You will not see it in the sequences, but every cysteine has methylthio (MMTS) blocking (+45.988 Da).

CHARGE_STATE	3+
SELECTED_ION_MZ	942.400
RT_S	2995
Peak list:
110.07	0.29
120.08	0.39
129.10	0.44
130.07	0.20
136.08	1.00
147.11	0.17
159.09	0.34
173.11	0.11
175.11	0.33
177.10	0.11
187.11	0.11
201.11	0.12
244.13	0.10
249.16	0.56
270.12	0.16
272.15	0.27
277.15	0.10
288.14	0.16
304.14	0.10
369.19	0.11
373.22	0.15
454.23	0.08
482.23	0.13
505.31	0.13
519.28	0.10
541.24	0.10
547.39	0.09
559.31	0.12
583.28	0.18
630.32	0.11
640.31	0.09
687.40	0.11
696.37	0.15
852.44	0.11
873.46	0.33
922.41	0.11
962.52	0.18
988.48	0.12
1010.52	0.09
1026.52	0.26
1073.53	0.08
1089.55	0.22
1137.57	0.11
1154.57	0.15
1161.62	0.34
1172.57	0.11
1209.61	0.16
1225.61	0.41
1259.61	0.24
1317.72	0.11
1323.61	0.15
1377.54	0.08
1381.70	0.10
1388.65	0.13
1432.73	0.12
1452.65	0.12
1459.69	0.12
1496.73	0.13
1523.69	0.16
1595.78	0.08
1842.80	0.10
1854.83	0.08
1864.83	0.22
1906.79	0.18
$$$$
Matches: {"YLGGAEDNVSCFAESM[+15.9949]TDGEKWTPR": "90%"}
Mods: oxidation on M16
Molecular formula: C119H177N31O43S3
Intensity explained: 42%
Cleavages seen: 11 of 24
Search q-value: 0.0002
Source protein: Fascin (EOD39_12143, A0A444UM68)
Location: 105-129
Observed mass: 2824.178 Da
Order not shown by the fragments: Y1-L2, G3-V9, S10-F12, S15-M16, G19-E20, T23-R25
What each peak is: Imm-F = 120.08, Imm-Y = 136.08, Imm-W = 159.09, y3^2 = 187.11, a2 = 249.16, b2 = 277.15, y3 = 373.22, y4 = 559.31, y5 = 687.40, y7 = 873.46, y8 = 988.48, y9 = 1089.55, y10-64 = 1172.57, y11-64 = 1259.61, y11 = 1323.61, y12-64 = 1388.65, y12 = 1452.65, y13-64 = 1459.69, y13 = 1523.69, y16-64 = 1842.80, y16 = 1906.79

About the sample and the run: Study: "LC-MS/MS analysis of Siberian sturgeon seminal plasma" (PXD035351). In terms of species, the sample is from Acipenser baerii. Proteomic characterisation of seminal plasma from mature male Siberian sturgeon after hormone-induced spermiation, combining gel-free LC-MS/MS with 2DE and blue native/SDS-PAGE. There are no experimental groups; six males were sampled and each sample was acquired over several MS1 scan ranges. Recorded for this sample: material: seminal plasma; treatment: LH-RH injection. Digestion: trypsin. MS instrument: Orbitrap Exploris 480.